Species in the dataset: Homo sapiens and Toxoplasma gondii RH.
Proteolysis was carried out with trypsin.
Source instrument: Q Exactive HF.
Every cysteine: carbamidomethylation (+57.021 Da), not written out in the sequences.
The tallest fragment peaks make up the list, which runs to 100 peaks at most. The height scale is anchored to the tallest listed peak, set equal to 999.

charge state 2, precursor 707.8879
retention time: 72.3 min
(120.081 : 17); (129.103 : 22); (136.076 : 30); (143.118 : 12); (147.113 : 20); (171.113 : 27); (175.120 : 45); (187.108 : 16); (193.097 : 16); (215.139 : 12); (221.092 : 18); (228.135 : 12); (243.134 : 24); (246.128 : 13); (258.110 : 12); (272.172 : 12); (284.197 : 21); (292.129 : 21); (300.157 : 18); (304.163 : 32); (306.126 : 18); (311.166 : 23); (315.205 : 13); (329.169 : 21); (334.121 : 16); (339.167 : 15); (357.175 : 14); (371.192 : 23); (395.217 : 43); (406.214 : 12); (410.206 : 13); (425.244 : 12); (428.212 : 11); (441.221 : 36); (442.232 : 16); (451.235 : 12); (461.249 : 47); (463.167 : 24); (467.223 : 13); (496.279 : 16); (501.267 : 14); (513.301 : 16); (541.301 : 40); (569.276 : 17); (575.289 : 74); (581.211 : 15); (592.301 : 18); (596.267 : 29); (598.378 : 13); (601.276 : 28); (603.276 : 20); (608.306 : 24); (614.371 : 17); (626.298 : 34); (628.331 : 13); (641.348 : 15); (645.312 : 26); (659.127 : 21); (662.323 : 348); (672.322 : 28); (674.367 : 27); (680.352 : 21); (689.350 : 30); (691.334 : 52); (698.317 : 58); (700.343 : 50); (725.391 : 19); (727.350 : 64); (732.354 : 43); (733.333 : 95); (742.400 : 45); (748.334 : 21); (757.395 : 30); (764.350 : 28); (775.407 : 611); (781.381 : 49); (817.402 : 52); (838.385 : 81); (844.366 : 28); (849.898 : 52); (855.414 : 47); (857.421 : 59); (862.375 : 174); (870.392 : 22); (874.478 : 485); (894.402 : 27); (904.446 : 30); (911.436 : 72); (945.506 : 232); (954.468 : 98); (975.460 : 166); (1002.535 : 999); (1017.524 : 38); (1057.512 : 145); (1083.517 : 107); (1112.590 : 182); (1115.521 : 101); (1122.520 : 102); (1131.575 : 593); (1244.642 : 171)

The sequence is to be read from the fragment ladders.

Precursor (2+) at m/z 707.8879: neutral mass 1413.761 Da.

y-ion ladder, read starting at the C-terminus, from H2O plus a proton (19.018):
y1 175.120: +156.102 = R
y? 461.249: +286.129 = a stretch of undetermined residues
y? 575.289: +114.040 = N
y? 662.323: +87.034 = S
y? 775.407: +113.084 = L/I
y? 874.478: +99.071 = V
y? 945.506: +71.028 = A
y? 1002.535: +57.029 = G
y? 1131.575: +129.040 = E
Whole peptide (MH+) minus the last y ion: 283.19 = a stretch of undetermined residues

Reading the b ions from the N-terminus, with a proton (1.007) as the start:
b2 171.113: +170.106 = possibly A + V, or G + L/I (order not shown)
b3 284.197: +113.084 = L/I
b? 541.301: +257.104 = possibly A + W, or E + Q (order not shown)

Result: <170.106>LEGAVLSN<286.129>R, incomplete where a mass is shown. Each L may be isoleucine.

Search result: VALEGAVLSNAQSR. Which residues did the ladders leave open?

VA accounts for the 170.106 gap (calc. 170.106).
AQS accounts for the 286.129 gap (calc. 286.128).
The peptide's calculated mass is 1413.758 Da.

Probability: 99%
What each peak is: 143.12 [a2] | 171.11 [b2] | 175.12 [y1] | 215.14 [int. LE-CO] | 228.14 [int. GAV] | 243.13 [int. LE] | 258.11 [int. EGA] | 284.20 [b3] | 300.16 [int. LEG] | 357.18 [int. EGAV] | 371.19 [int. ALEG] | 461.25 [y4] | 513.30 [a6] | 541.30 [b6] | 575.29 [y5] | 662.32 [y6] | 757.40 [y7-H2O] | 775.41 [y7] | 874.48 [y8] | 945.51 [y9] | 1002.54 [y10] | 1131.58 [y11]
Likely also present: GYAFIEYEHER (2+, m/z 707.33): 221.09 [b2] | 292.13 [b3] | 304.16 [y2] | 441.22 [y3] | 733.33 [y5] | 862.38 [y6] | 975.46 [y7] | 1122.52 [y8]